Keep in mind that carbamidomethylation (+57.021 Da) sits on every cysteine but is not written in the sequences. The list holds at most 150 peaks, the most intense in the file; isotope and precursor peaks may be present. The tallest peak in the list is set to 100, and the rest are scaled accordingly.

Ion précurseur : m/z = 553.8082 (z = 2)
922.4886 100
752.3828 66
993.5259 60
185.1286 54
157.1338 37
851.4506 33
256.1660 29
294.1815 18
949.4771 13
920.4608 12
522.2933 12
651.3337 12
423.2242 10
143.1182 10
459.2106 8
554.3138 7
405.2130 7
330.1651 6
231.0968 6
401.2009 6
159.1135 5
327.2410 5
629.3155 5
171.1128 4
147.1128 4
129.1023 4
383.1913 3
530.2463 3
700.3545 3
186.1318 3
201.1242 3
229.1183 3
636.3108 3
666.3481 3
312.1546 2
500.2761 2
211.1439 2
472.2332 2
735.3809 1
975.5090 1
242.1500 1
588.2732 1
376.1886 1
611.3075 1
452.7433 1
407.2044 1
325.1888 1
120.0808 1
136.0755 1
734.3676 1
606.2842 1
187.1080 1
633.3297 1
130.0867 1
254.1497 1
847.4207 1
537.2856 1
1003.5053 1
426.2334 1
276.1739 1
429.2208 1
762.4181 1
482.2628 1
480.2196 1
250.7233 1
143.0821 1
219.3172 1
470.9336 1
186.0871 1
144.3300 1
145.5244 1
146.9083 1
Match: IAAVTEVEFK
Estimated probability: 0.99
Modifications: none | Molecular formula: C51H83N11O16 | Error: -0.1 ppm | Order taken from the database: none
Annotated peaks:
- 120.0808: immonium F
- 129.1023: y1-H2O
- 130.0867: y1-NH3
- 143.0821: int(AA)
- 143.1182: int(AV-CO)
- 147.1128: y1
- 157.1338: a2
- 171.1128: int(AV)
- 185.1286: b2
- 186.1318: b2 isotope
- 201.1242: int(VT)
- 229.1183: int(EV)
- 231.0968: int(TE)
- 242.1500: int(AAV)
- 256.1660: b3
- 294.1815: y2
- 312.1546: int(VTE-H2O)
- 330.1651: int(VTE)
- 376.1886: int(VEF)
- 401.2009: int(AVTE)
- 405.2130: y3-H2O
- 423.2242: y3
- 426.2334: y7^2
- 452.7433: y8-H2O^2
- 459.2106: int(TEVE)
- 522.2933: y4
- 633.3297: y5-H2O
- 651.3337: y5
- 734.3676: y6-H2O
- 752.3828: y6
- 851.4506: y7
- 922.4886: y8
- 975.5090: y9-H2O
- 993.5259: y9

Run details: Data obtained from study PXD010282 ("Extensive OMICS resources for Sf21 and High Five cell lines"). Species listed for the study: Spodoptera frugiperda and Trichoplusia ni. Recorded for this sample: strain: High Five; material: cells; extract: tryptic peptides, high pH reversed-phase prefractionated; method: MaxQuant Andromeda peak list, HCD FTMS. Proteins were proteolysed with trypsin. Fragment peaks have been charge-reduced to 1+ wherever their charge could be determined.